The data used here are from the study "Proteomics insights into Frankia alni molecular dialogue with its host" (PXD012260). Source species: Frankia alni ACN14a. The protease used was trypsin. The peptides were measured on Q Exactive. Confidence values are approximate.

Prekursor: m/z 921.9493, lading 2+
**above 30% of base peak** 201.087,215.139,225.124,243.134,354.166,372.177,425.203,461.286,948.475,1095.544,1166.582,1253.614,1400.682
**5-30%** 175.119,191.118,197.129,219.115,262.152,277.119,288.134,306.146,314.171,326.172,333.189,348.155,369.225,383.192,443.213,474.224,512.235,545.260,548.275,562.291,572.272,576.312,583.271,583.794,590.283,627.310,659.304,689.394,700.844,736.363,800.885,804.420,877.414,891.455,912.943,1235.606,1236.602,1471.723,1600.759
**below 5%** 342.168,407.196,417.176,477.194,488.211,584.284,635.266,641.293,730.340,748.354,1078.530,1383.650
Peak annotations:
* 175.119 = y1
* 191.118 = AF-CO internal
* 201.087 = EA internal
* 215.139 = a2
* 219.115 = AF internal
* 225.124 = b2-H2O
* 243.134 = b2
* 262.152 = y2
* 288.134 = AFS-H2O internal
* 306.146 = AFS internal
* 314.171 = LEA internal
* 333.189 = y3
* 348.155 = EAF internal
* 354.166 = b3-H2O
* 372.177 = b3
* 425.203 = b4-H2O
* 443.213 = b4
* 461.286 = y4
* 548.275 = y10^2+
* 562.291 = a5
* 572.272 = b5-H2O
* 576.312 = y5
* 583.794 = y11^2+
* 590.283 = b5
* 627.310 = y12^2+
* 659.304 = b6-H2O
* 689.394 = y6
* 700.844 = y13^2+
* 730.340 = b7-H2O
* 736.363 = y14^2+
* 748.354 = b7
* 800.885 = y15^2+
* 804.420 = y7
* 877.414 = b8-H2O
* 891.455 = y8
* 912.943 = precursor-H2O^2+
* 948.475 = y9
* 1095.544 = y10
* 1166.582 = y11
* 1235.606 = y12-H2O
* 1236.602 = y12-H2O iso1
* 1253.614 = y12
* 1383.650 = y13-NH3
* 1400.682 = y13
* 1471.723 = y14
* 1600.759 = y15
Top hit: ELEAFSAFGSDLDKASR (prob. 99%)
Mods: none; Molecular formula: C80H123N21O29; Calculated monoisotopic mass: 1841.8796 Da; Error: +2.4 ppm; Backbone bonds with an ion: 15 of 16; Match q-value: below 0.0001; From protein: ATP synthase subunit alpha (atpA, Q0RDB2); Residues: 403-419; Observed mass: 1841.884 Da; Order taken from the database: E1-L2